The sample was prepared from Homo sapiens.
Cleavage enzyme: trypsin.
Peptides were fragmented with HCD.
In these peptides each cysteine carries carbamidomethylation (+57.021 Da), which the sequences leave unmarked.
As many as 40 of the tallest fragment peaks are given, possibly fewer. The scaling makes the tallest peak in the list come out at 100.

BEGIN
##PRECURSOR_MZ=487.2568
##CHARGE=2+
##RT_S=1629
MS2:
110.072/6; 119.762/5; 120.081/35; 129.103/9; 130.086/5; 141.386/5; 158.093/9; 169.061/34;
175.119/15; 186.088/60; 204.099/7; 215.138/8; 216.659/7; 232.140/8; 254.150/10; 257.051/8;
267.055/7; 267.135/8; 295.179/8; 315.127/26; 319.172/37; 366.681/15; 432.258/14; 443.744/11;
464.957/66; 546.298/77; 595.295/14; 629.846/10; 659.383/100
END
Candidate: [Acetyl]-SGQLNLSGR (0.99)
Modifications: acetylation on the N-terminus
Formula: C39H68N14O15
Monoisotopic mass: 972.4989 Da
From protein: Leucine-rich repeat-containing protein 40 (LRRC40, Q9H9A6)
Neutral mass: 972.499 Da
Order not fixed by the main ion series: S1-Q3
Assignments: 659.383: y6 | 546.298: y5 | 186.088: GQ internal | 319.172: y3 | 169.061: b2-H2O | 315.127: b3 | 175.119: y1 | 432.258: y4 | 158.093: y1-NH3 | 232.140: y2